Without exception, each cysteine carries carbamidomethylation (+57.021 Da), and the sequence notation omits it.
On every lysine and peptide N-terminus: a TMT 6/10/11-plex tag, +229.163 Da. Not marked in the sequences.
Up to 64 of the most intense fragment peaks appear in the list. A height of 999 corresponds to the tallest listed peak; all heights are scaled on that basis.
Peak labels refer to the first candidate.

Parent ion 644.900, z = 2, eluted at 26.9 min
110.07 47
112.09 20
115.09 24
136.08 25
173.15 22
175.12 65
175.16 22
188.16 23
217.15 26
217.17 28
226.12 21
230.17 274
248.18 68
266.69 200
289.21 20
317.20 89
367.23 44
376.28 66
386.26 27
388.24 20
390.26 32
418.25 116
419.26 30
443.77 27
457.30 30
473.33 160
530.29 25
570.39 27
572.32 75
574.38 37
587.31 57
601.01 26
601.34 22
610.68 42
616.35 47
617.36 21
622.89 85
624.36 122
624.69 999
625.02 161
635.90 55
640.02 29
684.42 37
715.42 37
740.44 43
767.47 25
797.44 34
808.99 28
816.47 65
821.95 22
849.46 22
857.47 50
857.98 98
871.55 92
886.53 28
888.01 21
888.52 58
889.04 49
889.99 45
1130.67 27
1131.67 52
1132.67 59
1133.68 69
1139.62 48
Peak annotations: 376.28 y1+ | 473.33 y2+ | 574.38 y3+ | 871.55 y6+ | 317.20 b1+ | 418.25 b2+ | 715.42 b5+ | 816.47 b6+ | 289.21 a1+ | 390.26 a2+ | 635.90 precursor-H2O++ | 230.17 cleaved tag
Match: STPSLTPK
Certainty: 99%
Modifications: only the fixed ones
Molecular formula: C52[13C]8H103N11[15N]2O17
Calculated mass: 1287.7804 Da
Protein: Cytoplasmic polyadenylation element binding protein 2 (Cpeb2, A0ABK0LST5)
Location: 608-615
Organism: Rattus norvegicus
Observed mass: 1287.785 Da
Order not shown by the fragments: P3-L5

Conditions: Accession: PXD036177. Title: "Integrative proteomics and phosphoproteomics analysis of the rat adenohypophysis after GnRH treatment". The biological source of the sample is Rattus norvegicus. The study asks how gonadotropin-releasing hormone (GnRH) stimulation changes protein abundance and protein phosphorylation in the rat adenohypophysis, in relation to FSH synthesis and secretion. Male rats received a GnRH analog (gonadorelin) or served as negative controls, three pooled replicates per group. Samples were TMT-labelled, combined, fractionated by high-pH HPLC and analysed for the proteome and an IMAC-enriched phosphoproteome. Sample conditions: material: adenohypophysis; multiplexed conditions: negative control and GnRH (gonadorelin) treated. Digestion enzyme: trypsin. For these measurements the instrument was Q Exactive HF and fragmentation was done by HCD.